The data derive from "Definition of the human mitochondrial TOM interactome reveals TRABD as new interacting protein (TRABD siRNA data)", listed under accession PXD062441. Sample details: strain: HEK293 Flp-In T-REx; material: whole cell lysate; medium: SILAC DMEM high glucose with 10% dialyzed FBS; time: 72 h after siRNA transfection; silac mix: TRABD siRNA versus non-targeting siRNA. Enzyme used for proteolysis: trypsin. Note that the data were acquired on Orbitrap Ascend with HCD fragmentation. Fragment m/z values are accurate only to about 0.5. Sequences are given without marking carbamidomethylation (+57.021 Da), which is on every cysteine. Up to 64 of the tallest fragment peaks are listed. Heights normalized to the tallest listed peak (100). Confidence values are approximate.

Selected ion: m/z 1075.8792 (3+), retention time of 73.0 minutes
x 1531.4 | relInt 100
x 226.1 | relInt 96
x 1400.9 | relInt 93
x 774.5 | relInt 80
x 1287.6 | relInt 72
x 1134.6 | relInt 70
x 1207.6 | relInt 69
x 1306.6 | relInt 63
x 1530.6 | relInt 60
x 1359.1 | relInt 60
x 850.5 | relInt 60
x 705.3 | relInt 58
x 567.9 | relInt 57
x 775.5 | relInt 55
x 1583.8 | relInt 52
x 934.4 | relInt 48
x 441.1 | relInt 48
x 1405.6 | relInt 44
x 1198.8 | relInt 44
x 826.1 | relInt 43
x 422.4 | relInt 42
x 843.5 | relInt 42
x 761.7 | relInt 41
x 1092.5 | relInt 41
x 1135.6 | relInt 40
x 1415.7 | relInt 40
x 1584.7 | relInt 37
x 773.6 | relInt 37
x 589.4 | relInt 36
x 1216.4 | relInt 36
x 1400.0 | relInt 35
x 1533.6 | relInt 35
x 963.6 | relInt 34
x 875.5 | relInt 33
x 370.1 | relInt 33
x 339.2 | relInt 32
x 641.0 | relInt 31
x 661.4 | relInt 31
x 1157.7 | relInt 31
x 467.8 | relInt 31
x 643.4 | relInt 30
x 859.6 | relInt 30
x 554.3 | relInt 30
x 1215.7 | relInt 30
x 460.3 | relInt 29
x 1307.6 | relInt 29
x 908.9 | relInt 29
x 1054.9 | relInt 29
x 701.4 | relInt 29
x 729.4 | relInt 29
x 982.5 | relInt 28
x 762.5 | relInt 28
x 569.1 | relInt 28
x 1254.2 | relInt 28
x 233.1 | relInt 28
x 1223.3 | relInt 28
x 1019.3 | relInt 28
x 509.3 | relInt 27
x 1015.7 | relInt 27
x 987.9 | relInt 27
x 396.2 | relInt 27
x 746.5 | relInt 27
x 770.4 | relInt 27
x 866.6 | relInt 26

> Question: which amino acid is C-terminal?
Lysine [K].

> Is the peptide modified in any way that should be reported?
Yes, namely a heavy SILAC label on K30.

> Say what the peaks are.
226.1 y2+ +AK[Label:13C(6)15N(2)]; 460.3 y4+ +YA; 589.4 y5+ +E; 850.5 y7+ +FN; 963.6 y8+ +I; 1092.5 y9+ +E; 1207.6 y10+ +D; 1306.6 y11+ +V; 1405.6 y12+ +V; 1533.6 y13+ +Q; 773.6 y20+++; 1223.3 y22++ +GA; 1359.1 y25++ +GTL; 1415.7 y26++ +L; 1019.3 y28+++ +PQ; 396.2 b4+; 509.3 b5+ +L; 1307.6 y11+ 13C

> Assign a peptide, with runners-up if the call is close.
1) GLPQLGTLGAGNHYAEIQVVDEIFNEYAAK[Label:13C(6)15N(2)] - very high

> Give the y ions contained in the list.
y2, y4, y5, y7, y8, y9, y10, y11, y12, y13, y20, y22, y25, y26 and y28.